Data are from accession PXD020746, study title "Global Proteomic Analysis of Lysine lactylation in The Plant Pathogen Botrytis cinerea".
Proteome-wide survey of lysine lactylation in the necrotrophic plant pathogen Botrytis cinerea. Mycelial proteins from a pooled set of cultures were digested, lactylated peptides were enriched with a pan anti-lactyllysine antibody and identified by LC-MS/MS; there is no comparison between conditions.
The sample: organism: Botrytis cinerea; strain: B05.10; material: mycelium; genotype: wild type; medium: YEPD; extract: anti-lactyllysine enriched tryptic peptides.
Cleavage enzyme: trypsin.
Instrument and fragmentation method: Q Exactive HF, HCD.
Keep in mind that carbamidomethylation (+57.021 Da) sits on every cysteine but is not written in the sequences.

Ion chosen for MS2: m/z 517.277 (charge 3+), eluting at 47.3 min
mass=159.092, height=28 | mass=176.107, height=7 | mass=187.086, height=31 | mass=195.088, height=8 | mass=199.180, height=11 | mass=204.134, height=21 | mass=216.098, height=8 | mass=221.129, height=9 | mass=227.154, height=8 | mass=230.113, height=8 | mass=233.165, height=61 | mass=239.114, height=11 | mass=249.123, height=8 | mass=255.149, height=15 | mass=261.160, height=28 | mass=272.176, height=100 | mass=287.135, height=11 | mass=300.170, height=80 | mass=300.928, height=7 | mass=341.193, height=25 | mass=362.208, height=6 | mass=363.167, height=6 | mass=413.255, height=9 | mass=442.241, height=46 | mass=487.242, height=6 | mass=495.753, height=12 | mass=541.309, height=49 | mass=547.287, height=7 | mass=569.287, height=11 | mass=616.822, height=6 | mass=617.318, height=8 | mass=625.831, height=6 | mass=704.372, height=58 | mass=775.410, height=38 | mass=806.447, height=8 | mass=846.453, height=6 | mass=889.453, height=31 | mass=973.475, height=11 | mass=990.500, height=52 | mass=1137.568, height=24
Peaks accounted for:
immonium W: 159.09
internal-HG: 195.09
y2: 204.13
internal-TN: 216.10
internal-FT-CO: 221.13
internal-LF-CO: 233.17
internal-TH: 239.11
internal-FT: 249.12
internal-LF: 261.16
a2: 272.18
internal-TNA: 287.14
b2: 300.17
y3: 341.19
internal-LFT: 362.21
internal-FTN: 363.17
b3: 413.26
y4: 442.24
y9-NH3^2+: 487.24
y9^2+: 495.75
y5: 541.31
y10^2+: 569.29
y11-H2O^2+: 616.82
y11-NH3^2+: 617.32
y11^2+: 625.83
y6: 704.37
b6: 775.41
b7: 846.45
y8: 889.45
y9-NH3: 973.48
y9: 990.50
y10: 1137.57
Proposed peptides:
  LWLFTNAYVTHGK (secure)
Calculated monoisotopic mass: 1548.8089 Da
Intensity explained: 89%
Bond coverage: 10 of 12
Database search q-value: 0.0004
Residues the ladder does not order: L1-W2, G12-K13